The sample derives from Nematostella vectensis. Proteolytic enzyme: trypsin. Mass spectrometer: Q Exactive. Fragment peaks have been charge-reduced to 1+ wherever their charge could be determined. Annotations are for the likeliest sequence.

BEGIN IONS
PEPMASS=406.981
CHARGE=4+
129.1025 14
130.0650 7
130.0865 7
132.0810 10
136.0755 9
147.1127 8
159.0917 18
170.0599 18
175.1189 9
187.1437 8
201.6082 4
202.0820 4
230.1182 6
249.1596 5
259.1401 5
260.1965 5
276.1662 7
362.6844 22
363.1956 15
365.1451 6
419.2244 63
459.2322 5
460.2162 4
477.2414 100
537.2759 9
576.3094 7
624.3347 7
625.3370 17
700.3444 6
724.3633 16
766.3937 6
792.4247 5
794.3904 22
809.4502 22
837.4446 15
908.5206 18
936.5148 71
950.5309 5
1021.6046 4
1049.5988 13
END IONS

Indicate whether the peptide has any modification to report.
No reportable modification.

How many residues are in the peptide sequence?
The peptide has 15 residues.

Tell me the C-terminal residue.
Arginine, i.e. R.

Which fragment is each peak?
y1 +R (175.1189), y2 +T (276.1662), y3 +S (363.1956), y5 +GG (477.2414), y6 +V (576.3094), b6 (724.3633), b6++ (362.6844), b7 +I (837.4446), b7++ (419.2244), b8 +V (936.5148), b9 +L (1049.5988), y2-NH3 (259.1401), y4-H2O++ (201.6082), y5-H2O (459.2322), y5-NH3 (460.2162), y5-H2O++ (230.1182), a7 (809.4502), a8 (908.5206), a9 (1021.6046), internal GGS (202.0820)

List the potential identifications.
{"KSEIHEIVLVGGSTR": 0.99}

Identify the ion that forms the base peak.
At m/z 477.2414 the ion is y5, which denotes the last 5 residues (GGSTR), charge 1+.

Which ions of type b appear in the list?
b6, b7, b8 and b9.

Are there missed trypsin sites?
Missed cleavages: 1; C-terminal to K1.